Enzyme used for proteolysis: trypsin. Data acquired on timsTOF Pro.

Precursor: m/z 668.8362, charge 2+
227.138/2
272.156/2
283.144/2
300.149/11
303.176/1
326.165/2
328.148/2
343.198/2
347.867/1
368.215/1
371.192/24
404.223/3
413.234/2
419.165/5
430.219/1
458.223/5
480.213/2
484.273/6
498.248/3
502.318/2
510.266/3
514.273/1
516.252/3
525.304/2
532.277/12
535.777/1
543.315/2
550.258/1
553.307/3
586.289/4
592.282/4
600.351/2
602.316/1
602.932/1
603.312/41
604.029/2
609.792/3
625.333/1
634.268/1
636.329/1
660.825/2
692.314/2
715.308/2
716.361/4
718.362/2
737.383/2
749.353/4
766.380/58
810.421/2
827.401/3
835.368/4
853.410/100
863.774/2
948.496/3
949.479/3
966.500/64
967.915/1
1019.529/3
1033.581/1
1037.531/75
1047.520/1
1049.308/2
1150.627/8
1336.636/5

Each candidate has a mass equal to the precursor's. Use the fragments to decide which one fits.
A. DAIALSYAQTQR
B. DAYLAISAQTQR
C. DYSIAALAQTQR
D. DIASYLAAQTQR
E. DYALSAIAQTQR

The peptide is DAIALSYAQTQR (A). The counts of b and y ions that match are 11 for A, 5 for B, 5 for C, 6 for D and 5 for E.

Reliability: very high, 99%
Peaks accounted for:
y7 853.410
y9 1037.531
y8 966.500
y6 766.380
y5 603.312
b4 371.192
y4 532.277
b3 300.149
y10 1150.627
b5 484.273
y5-NH3 586.289
y6-NH3 749.353
b7-H2O 716.361
y8-NH3 949.479
y9-H2O 1019.529
y3 404.223
y8-H2O 948.496
y9-H2O++ 510.266
a4 343.198
a3 272.156
y4-H2O 514.273
y2 303.176